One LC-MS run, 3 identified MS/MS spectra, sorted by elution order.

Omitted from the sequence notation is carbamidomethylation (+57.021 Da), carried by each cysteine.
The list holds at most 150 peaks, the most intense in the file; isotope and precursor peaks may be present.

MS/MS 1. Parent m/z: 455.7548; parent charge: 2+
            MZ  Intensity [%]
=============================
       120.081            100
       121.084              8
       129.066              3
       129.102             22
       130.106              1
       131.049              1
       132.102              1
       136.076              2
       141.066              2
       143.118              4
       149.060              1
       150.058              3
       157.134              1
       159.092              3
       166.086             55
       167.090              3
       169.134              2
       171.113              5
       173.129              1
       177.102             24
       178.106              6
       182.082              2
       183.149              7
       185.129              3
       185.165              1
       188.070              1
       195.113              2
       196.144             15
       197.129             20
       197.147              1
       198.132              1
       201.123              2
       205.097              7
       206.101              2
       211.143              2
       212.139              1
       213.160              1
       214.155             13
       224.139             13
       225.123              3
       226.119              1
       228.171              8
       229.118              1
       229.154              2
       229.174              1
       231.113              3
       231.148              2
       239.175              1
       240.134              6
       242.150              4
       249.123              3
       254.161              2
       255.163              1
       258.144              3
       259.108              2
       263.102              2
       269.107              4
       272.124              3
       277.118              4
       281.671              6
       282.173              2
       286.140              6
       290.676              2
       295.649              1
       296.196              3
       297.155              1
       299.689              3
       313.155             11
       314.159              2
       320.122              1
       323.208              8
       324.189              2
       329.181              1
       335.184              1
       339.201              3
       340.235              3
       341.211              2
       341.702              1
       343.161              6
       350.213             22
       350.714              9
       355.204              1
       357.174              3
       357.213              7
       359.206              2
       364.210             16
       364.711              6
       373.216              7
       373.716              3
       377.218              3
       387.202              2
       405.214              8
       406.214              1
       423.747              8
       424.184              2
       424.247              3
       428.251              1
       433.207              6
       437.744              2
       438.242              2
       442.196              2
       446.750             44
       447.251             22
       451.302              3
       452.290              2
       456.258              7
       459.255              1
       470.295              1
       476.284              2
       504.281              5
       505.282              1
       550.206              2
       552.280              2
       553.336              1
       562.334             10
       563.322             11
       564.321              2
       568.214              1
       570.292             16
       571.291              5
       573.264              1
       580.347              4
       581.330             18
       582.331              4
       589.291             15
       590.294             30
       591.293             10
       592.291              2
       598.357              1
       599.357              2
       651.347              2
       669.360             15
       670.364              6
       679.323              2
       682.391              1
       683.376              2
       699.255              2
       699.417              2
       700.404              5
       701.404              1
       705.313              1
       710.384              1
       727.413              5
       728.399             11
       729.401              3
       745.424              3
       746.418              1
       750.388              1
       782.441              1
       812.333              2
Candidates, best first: {"QLVKEFF": "90%"}
Chemical formula: C45H67N9O11
Bond coverage: 6 of 6
Assigned peaks: 120.081 (Imm-F); 121.084 (Imm-F isotope); 166.086 (y1); 167.090 (y1 isotope); 185.165 (LV-CO internal); 213.160 (LV internal); 214.155 (a2); 224.139 (b2-H2O); 225.123 (b2-NH3); 228.171 (VK internal); 229.174 (VK internal isotope); 240.134 (KE-H2O internal); 242.150 (b2); 249.123 (EF-CO internal); 258.144 (KE internal); 259.108 (EF-H2O internal); 277.118 (EF internal); 290.676 (b5-H2O++); 313.155 (y2); 314.159 (y2 isotope); 323.208 (b3-H2O); 324.189 (b3-NH3); 335.184 (y5++); 339.201 (VKE-H2O internal); 357.213 (VKE internal); 364.210 (b6-H2O++); 364.711 (b6-H2O++ isotope); 373.216 (b6++); 373.716 (b6++ isotope); 387.202 (KEF-H2O internal); 405.214 (KEF internal); 406.214 (KEF internal isotope); 424.184 (y3-H2O); 442.196 (y3); 446.750 (precursor-H2O++); 447.251 (precursor-H2O++ isotope); 451.302 (b4-H2O); 452.290 (b4-NH3); 470.295 (LVKE internal); 504.281 (VKEF internal); 505.282 (VKEF internal isotope); 552.280 (y4-H2O); 570.292 (y4); 571.291 (y4 isotope); 580.347 (b5-H2O); 581.330 (b5-NH3); 582.331 (b5-NH3 isotope); 598.357 (b5); 651.347 (y5-H2O); 669.360 (y5); 670.364 (y5 isotope); 727.413 (b6-H2O); 728.399 (b6-NH3); 729.401 (b6-NH3 isotope); 745.424 (b6); 782.441 (y6)

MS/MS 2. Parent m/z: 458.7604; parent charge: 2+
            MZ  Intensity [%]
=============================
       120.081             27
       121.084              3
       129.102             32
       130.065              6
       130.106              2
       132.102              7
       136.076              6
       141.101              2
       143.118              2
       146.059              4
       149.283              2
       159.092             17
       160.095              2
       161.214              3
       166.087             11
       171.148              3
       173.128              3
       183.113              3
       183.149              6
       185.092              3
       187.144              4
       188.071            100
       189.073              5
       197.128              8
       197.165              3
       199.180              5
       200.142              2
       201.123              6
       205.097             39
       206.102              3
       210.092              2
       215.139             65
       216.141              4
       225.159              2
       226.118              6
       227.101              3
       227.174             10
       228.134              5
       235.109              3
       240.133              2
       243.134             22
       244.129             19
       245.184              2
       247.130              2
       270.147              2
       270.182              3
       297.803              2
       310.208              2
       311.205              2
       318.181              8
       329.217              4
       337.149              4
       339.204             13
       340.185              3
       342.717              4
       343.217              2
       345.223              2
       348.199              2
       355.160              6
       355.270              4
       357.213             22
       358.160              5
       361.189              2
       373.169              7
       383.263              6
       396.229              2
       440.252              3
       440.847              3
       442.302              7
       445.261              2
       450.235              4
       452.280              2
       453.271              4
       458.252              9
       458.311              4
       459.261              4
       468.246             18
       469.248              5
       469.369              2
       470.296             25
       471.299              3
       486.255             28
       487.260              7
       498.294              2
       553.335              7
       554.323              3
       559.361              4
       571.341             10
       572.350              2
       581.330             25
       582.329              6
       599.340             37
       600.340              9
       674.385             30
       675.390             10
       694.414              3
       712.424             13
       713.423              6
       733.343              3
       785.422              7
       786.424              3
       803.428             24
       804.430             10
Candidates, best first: {"LEDKLLW": "98%"}
Chemical formula: C44H69N9O12
Bond coverage: 6 of 6
Organism: Homo sapiens
Assigned peaks: 159.092 (Imm-W); 160.095 (Imm-W isotope); 199.180 (LL-CO internal); 205.097 (y1); 206.102 (y1 isotope); 215.139 (a2); 216.141 (a2 isotope); 227.174 (LL internal); 243.134 (b2); 244.129 (DK internal); 318.181 (y2); 348.199 (b6-NH3++); 355.160 (EDK-H2O internal); 355.270 (KLL internal); 357.213 (DKL internal); 358.160 (b3); 373.169 (EDK internal); 468.246 (b4-H2O); 469.248 (b4-H2O isotope); 470.296 (DKLL internal); 471.299 (DKLL internal isotope); 486.255 (b4); 487.260 (b4 isotope); 559.361 (y4); 571.341 (a5); 581.330 (b5-H2O); 582.329 (b5-H2O isotope); 599.340 (b5); 600.340 (b5 isotope); 674.385 (y5); 675.390 (y5 isotope); 694.414 (b6-H2O); 712.424 (b6); 713.423 (b6 isotope); 785.422 (y6-H2O); 786.424 (y6-H2O isotope); 803.428 (y6); 804.430 (y6 isotope)

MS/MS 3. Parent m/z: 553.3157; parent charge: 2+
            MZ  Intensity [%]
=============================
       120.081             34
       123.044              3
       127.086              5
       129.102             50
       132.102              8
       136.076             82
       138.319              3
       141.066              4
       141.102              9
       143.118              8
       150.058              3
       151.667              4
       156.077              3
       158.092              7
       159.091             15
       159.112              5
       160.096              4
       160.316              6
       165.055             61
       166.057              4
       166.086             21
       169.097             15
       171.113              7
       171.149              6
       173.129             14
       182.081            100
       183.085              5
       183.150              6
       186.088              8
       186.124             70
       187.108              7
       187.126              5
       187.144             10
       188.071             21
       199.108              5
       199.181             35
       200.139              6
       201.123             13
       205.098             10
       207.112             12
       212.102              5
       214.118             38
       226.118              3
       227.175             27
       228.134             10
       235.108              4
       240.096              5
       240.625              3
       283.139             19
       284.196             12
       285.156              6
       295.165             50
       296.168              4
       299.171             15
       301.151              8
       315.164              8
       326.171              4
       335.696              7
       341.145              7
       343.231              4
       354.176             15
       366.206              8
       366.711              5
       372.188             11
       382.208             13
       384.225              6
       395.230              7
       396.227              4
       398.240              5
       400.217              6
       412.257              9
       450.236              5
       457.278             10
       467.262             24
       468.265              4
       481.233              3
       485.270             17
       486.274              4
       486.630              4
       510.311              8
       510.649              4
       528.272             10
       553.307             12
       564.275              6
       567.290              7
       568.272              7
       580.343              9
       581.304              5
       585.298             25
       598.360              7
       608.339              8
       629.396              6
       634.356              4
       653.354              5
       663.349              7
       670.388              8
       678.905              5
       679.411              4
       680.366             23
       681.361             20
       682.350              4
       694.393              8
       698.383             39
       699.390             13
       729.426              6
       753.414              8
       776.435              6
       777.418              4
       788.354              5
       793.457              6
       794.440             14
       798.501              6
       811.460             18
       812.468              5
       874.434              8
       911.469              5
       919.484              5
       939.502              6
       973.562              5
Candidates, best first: {"NVSVQGIIIY": "99%"}
Chemical formula: C51H84N12O15
Bond coverage: 8 of 9
Assigned peaks: 136.076 (Imm-Y); 143.118 (GI-CO internal); 158.092 (QG-CO internal); 159.112 (VS-CO internal); 169.097 (VS-H2O internal); 171.113 (GI internal); 182.081 (y1); 183.085 (y1 isotope); 186.088 (QG internal); 186.124 (a2); 187.108 (VS internal); 187.126 (a2 isotope); 199.181 (II-CO internal); 200.139 (VQ-CO internal); 214.118 (b2); 227.175 (II internal); 228.134 (VQ internal); 283.139 (b3-H2O); 284.196 (GII internal); 285.156 (VQG internal); 295.165 (y2); 296.168 (y2 isotope); 299.171 (QGI internal); 301.151 (b3); 315.164 (SVQ internal); 372.188 (SVQG internal); 382.208 (b4-H2O); 398.240 (VQGI internal); 400.217 (b4); 412.257 (QGII internal); 528.272 (b5); 567.290 (b6-H2O); 568.272 (b6-NH3); 585.298 (b6); 670.388 (a7); 680.366 (b7-H2O); 681.361 (b7-NH3); 698.383 (b7); 699.390 (b7 isotope); 793.457 (b8-H2O); 794.440 (b8-NH3); 811.460 (b8); 812.468 (b8 isotope); 973.562 (y9-H2O)

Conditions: Sample origin: Homo sapiens. Experimental condition: strain: HEK 293T; extract: chymotrypsin digest. Proteins were digested with chymotrypsin. Mass spectrometer: Q Exactive. Fragmentation method: HCD.